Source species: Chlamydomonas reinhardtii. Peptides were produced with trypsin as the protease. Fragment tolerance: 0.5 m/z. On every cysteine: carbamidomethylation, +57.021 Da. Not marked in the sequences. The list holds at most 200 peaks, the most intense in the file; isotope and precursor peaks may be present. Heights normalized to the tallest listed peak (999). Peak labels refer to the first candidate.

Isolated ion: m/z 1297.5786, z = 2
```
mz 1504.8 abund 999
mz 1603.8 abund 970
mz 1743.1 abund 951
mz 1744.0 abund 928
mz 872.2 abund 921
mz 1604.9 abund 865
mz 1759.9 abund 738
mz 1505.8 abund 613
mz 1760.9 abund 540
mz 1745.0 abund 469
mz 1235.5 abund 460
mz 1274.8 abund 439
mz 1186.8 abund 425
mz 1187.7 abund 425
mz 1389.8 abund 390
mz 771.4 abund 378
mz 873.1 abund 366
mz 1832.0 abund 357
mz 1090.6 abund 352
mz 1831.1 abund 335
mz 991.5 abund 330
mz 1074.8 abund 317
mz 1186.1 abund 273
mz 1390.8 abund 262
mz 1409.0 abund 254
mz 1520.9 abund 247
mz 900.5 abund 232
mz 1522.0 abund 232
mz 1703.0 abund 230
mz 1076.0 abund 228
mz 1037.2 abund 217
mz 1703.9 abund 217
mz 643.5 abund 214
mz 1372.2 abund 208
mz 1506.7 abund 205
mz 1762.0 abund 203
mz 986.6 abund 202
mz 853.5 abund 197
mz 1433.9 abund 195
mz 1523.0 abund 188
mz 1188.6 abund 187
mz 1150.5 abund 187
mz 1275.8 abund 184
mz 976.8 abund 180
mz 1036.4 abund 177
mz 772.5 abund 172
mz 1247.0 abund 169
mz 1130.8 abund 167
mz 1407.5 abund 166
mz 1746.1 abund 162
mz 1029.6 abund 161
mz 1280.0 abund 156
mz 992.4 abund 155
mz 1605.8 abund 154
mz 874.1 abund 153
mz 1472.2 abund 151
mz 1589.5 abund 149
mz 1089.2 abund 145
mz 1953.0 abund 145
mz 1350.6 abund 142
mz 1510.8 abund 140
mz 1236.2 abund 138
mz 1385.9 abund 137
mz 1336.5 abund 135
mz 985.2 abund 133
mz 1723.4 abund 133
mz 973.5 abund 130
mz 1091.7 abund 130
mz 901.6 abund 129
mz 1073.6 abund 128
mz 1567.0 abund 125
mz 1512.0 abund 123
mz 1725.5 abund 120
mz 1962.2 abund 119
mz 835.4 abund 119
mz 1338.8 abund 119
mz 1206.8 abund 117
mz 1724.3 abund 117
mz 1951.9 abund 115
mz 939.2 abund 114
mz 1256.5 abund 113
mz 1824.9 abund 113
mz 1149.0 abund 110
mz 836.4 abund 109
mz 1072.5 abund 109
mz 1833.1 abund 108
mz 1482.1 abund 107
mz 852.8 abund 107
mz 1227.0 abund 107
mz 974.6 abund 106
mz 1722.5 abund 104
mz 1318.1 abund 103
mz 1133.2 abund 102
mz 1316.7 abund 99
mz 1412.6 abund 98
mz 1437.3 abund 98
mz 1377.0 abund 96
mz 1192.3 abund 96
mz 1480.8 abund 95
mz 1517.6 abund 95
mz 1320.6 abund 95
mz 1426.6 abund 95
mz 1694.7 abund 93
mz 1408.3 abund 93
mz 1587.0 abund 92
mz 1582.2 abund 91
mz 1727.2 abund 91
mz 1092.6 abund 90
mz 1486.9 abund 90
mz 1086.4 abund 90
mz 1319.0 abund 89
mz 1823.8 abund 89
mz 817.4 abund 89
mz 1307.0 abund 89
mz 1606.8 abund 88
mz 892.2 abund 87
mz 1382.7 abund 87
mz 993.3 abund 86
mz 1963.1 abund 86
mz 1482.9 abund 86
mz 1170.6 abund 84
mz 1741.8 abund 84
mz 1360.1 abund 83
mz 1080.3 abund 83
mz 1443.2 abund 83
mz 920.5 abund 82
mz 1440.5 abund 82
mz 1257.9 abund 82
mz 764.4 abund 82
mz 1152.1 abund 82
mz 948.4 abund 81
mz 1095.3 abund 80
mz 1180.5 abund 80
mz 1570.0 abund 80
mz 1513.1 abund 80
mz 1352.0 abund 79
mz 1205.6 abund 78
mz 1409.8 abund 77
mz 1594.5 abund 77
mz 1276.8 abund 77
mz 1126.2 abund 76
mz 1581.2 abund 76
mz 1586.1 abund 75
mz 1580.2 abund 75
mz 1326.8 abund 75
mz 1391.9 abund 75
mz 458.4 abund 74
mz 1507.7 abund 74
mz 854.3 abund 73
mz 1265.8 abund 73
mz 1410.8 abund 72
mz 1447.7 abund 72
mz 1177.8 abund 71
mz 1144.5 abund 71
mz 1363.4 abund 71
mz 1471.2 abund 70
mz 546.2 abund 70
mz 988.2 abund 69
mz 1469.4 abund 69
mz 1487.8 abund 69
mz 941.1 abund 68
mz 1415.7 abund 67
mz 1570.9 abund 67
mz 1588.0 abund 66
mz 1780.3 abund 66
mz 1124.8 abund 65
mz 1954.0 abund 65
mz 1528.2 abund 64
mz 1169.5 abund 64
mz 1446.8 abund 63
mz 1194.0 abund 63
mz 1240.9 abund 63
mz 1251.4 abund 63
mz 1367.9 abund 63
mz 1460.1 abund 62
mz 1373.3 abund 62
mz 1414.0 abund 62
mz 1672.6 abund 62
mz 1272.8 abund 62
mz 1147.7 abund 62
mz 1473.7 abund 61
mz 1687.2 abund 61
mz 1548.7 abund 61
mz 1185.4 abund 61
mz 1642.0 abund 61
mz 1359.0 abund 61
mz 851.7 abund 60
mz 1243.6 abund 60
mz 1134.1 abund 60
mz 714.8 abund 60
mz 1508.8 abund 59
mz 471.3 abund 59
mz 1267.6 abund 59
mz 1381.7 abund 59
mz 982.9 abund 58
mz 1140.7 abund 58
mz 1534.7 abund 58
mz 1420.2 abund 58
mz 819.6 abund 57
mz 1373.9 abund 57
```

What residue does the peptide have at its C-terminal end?
Arginine, written R.

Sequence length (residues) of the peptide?
It has 26 residues.

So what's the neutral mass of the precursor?
The m/z less the proton mass (1.00728), all multiplied by 2, is 2593.143 Da.

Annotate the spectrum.
- 458.4: y4
- 546.2: b5
- 643.5: y6
- 764.4: b7
- 771.4: y8
- 772.5: y8 13C
- 817.4: b8-H2O
- 835.4: b8
- 900.5: y9
- 901.6: y9 13C
- 973.5: b10-H2O
- 991.5: b10
- 992.4: b10 13C
- 1029.6: y10
- 1072.5: b11-H2O
- 1073.6: b11-NH3
- 1089.2: y22^2
- 1090.6: b11
- 1091.7: b11 13C
- 1130.8: y11
- 1187.7: y12
- 1205.6: b12
- 1274.8: y13
- 1275.8: y13 13C
- 1320.6: b13
- 1389.8: y14
- 1390.8: y14 13C
- 1407.5: b14
- 1446.8: b15-H2O
- 1447.7: b15-NH3
- 1504.8: y15
- 1505.8: y15 13C
- 1548.7: b16-NH3
- 1603.8: y16
- 1604.9: y16 13C
- 1694.7: b17
- 1703.0: y17
- 1703.9: y17 13C
- 1759.9: y18
- 1760.9: y18 13C
- 1823.8: b18
- 1824.9: b18 13C
- 1831.1: y19
- 1832.0: y19 13C
- 1951.9: b20
- 1953.0: b20 13C

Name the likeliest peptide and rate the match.
AACDQSMAGVVDDSGTEEGAGQLLGR
Estimated confidence: 0.99